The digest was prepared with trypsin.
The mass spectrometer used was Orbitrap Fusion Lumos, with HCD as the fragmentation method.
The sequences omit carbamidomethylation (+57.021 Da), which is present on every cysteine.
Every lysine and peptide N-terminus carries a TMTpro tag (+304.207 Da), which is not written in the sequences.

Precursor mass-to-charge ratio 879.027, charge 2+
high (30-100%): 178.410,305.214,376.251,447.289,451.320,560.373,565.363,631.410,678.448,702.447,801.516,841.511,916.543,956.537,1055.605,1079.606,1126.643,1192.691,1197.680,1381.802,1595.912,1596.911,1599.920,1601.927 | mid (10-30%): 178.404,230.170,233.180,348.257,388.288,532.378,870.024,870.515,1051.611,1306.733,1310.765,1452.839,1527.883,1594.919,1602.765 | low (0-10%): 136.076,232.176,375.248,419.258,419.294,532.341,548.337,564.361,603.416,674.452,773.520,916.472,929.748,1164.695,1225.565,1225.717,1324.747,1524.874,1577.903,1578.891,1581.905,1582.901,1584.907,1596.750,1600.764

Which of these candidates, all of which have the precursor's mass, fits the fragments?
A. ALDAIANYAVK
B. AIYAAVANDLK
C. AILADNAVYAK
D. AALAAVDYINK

Candidate D.

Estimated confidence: confident, 99%
Fragment assignments: 136.076 = imm(Y); 305.214 = whole tag; 348.257 = a(1); 376.251 = b(1); 419.294 = a(2); 447.289 = b(2); 451.320 = y(1); 532.378 = a(3); 548.337 = y(2)-NH3; 560.373 = b(3); 565.363 = y(2); 603.416 = a(4); 631.410 = b(4); 674.452 = a(5); 678.448 = y(3); 702.447 = b(5); 773.520 = a(6); 801.516 = b(6); 841.511 = y(4); 870.024 = parent-H2O++; 870.515 = parent-NH3++; 916.543 = b(7); 956.537 = y(5); 1051.611 = a(8); 1055.605 = y(6); 1079.606 = b(8); 1126.643 = y(7); 1164.695 = a(9); 1192.691 = b(9); 1197.680 = y(8); 1306.733 = b(10); 1310.765 = y(9); 1381.802 = y(10)